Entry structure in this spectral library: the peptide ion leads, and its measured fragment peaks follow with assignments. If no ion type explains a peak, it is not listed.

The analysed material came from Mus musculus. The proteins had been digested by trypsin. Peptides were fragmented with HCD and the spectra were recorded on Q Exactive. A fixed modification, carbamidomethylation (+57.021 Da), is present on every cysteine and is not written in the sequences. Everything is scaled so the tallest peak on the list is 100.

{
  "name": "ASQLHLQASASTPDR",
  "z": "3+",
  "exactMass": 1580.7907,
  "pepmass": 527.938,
  "ions": [[158.0923, 12, "y(1)-NH3"], [159.0764, 48, "b(2)"], [161.0927, 4, "int(ST-CO)"], [171.0766, 41, "int(ST-H2O)"], [175.1189, 100, "y(1)"], [185.0923, 5, "int(PD-CO)"], [189.0868, 8, "int(ST)"], [198.0873, 4, "int(SQ-H2O)"], [213.0871, 9, "int(PD)"], [216.0980, 18, "int(SQ)"], [223.1552, 17, "int(LH-CO)"], [230.1131, 5, "int(ASA)"], [242.1498, 8, "int(QL)"], [251.1501, 47, "int(LH)"], [269.1243, 15, "b(3)-H2O"], [273.1200, 3, "y(2)-NH3"], [287.1339, 5, "b(3)"], [290.1458, 11, "y(2)"], [364.2341, 11, "int(LHL)"], [370.1719, 31, "y(3)-NH3"], [379.2072, 19, "int(QLH)"], [387.1982, 75, "y(3)"], [466.2419, 8, "int(SQLH)"], [488.2471, 30, "y(4)"], [492.2940, 5, "int(QLHL)"], [509.2857, 4, "a(5)"], [537.2789, 20, "b(5)"], [575.2783, 83, "y(5)"], [632.3502, 4, "b(6)-H2O"], [646.3152, 44, "y(6)"], [715.3358, 4, "y(7)-H2O"], [733.3469, 33, "y(7)"], [760.4066, 5, "b(7)-H2O"], [778.4185, 22, "b(7)"], [804.3831, 23, "y(8)"], [849.4592, 8, "b(8)"], [915.4157, 7, "y(9)-NH3"], [918.4792, 10, "b(9)-H2O"], [932.4445, 21, "y(9)"], [1045.5291, 23, "y(10)"], [1182.5961, 3, "y(11)"]]
}
Match confidence: 99%

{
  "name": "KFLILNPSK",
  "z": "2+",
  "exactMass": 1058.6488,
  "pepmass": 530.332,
  "ions": [[157.0969, 19, "int(PS-CO)"], [167.0812, 5, "int(PS-H2O)"], [185.0917, 8, "int(PS)"], [199.1800, 20, "int(LI-CO)"], [212.1028, 7, "int(NP)"], [216.1345, 3, "y(2)-H2O"], [227.1748, 20, "int(LI)"], [228.1331, 6, "int(LN)"], [233.1647, 13, "int(FL-CO)"], [234.1446, 26, "y(2)"], [258.1602, 14, "b(2)-H2O"], [259.1436, 18, "b(2)-NH3"], [261.1589, 24, "int(FL)"], [276.1687, 22, "b(2)"], [313.1867, 18, "y(3)-H2O"], [331.1971, 100, "y(3)"], [341.2190, 12, "int(ILN)"], [371.2449, 8, "b(3)-H2O"], [372.2267, 6, "b(3)-NH3"], [374.2445, 8, "int(FLI)"], [389.2533, 7, "b(3)"], [428.2163, 16, "y(4)-NH3"], [445.2405, 36, "y(4)"], [474.3397, 6, "a(4)"], [502.3368, 4, "b(4)"], [541.2968, 4, "y(5)-NH3"], [558.3253, 25, "y(5)"], [671.4089, 21, "y(6)"], [712.4384, 12, "b(6)-NH3"], [729.4662, 5, "b(6)"], [784.4897, 32, "y(7)"], [931.5629, 21, "y(8)"]]
}
Match confidence: 99%